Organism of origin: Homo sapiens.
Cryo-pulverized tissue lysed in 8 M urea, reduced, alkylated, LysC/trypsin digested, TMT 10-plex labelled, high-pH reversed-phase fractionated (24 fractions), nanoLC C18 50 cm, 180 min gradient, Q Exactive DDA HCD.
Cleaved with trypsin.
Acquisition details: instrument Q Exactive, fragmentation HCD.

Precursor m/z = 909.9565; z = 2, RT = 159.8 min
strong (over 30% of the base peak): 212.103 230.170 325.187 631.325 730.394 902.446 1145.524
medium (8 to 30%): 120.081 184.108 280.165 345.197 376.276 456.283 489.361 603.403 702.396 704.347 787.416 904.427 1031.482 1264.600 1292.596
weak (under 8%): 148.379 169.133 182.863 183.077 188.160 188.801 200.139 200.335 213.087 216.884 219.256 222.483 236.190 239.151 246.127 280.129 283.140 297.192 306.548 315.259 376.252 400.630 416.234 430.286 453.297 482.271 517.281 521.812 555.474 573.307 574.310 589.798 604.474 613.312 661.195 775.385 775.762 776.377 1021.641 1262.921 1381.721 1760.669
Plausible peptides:
  [TMT6plex]-DATNVGDEGGFAPNIL 0.99
Modified residues: a TMT 6/10/11-plex tag on the N-terminus; Formula: C76[13C]4H124N19[15N]O28; Precursor error: -0.8 ppm; Matched intensity: 49%; Observed mass: 1817.898 Da; Peptide ends: one end was not made by the enzyme; Order taken from the database: P13-L16
Peak identities:
| m/z | ion |
|---|---|
| 120.081 | F immonium |
| 230.170 | tag ion |
| 283.140 | internal-APN |
| 325.187 | internal-PNI |
| 345.197 | b1 |
| 416.234 | b2 |
| 456.283 | y4 |
| 517.281 | b3 |
| 613.312 | b4-H2O |
| 631.325 | b4 |
| 702.396 | a5 |
| 730.394 | b5 |
| 787.416 | b6 |
| 902.446 | b7 |
| 1031.482 | b8 |
| 1145.524 | b10 |
| 1264.600 | a11 |
| 1292.596 | b11 |